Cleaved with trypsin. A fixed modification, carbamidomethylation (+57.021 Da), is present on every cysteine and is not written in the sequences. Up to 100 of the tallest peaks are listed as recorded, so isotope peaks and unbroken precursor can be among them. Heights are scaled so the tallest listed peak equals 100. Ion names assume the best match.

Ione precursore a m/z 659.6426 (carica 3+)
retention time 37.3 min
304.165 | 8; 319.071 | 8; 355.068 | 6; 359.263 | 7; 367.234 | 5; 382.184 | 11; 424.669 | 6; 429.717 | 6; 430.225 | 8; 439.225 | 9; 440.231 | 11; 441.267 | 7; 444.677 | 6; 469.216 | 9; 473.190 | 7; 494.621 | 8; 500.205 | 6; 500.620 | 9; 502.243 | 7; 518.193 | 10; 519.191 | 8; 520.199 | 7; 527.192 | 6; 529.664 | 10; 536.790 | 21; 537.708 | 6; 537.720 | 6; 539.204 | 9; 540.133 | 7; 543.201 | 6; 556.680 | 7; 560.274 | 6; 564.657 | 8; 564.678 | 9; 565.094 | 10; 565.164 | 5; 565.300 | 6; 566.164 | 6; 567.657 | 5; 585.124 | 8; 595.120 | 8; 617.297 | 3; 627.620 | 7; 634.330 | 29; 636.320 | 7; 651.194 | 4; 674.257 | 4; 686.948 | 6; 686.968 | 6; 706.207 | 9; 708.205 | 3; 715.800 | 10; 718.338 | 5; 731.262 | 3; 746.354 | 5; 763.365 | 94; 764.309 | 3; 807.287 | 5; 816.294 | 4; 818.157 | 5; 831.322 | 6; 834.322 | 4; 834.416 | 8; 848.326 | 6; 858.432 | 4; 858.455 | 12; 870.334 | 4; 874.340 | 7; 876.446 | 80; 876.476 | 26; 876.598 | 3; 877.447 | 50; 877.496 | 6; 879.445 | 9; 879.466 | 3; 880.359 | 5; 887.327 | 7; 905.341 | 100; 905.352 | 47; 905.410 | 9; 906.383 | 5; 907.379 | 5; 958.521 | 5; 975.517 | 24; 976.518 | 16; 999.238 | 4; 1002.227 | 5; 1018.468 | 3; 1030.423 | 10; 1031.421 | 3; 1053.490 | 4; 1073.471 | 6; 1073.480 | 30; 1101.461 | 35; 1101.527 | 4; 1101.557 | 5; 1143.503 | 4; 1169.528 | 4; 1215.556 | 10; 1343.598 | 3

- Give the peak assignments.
  359.263 y3 +IVK, 634.330 y5 +CD, 763.365 y6 +E, 382.184 y6^2, 876.446 y7 +I, 975.517 y8 +V, 536.790 y9^2 +P, 565.300 y10^2 +G, 848.326 b6, 424.669 b6^2, 905.341 b7 +G, 1101.461 b9 +PV, 1343.598 b11 +IE, 617.297 y5-17, 858.432 y7-18, 429.717 y7-18^2, 887.327 b7-18, 907.379 b15-17^2, 1073.471 a9, 367.234 int. GPVI, 518.193 int. IECD, 877.447 y7+i, 976.518 y8+i

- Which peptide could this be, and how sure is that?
  AKFEEY[+79.9663]GPVIECDIVK
Estimated probability: 99%
Also possible: n/a

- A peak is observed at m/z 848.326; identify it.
  The peak at m/z 848.326 belongs to b6, i.e. the first 6 residues (AKFEEY), charge 1+.

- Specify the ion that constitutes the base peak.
  It is b7 at m/z 905.341: the first 7 residues (AKFEEYG), charge 1+.

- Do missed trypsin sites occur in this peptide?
  1 missed: after K2.